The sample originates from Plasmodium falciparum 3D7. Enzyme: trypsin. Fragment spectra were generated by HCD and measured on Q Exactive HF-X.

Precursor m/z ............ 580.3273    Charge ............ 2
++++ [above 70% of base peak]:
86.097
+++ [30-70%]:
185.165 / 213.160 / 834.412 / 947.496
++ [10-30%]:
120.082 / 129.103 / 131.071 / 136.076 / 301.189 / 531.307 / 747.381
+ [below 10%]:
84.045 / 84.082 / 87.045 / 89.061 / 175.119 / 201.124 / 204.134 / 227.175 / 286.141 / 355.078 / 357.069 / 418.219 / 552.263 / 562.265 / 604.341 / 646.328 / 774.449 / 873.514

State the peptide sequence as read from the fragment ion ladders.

The neutral mass of the precursor (m/z 580.3273, 2+) is 1158.640 Da.

Take water plus a proton (19.018) as the start and read the y series from the C-terminus:
y1 175.119: +156.101 = R
y3 418.219: +243.100 = a gap, perhaps D + Q, or E + N, or G + W
y4 531.307: +113.088 = L/I
y5 646.328: +115.021 = D
y6 747.381: +101.053 = T
y7 834.412: +87.031 = S
y8 947.496: +113.084 = L/I
How far from the last y ion to MH+? 212.15 = a gap, perhaps L/I + V

These singly charged ions give only part of the sequence: (212.15 Da)LSTDL(243.100 Da)R. Mass does not tell L from I, so L stands for either.

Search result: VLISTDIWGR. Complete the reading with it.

Gap 212.15 -> VL (212.152)
Gap 243.100 -> WG (243.101)
Its calculated mass is 1158.640 Da, and the precursor gives 1158.640.

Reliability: almost certain, 99%
Annotated peaks: 86.097 [imm L/I], 185.165 [a2], 213.160 [b2], 834.412 [y7], 947.496 [y8], 531.307 [y4], 747.381 [y6], 175.119 [y1], 418.219 [y3], 201.124 [int. IS], 646.328 [y5], 227.175 [int. LI]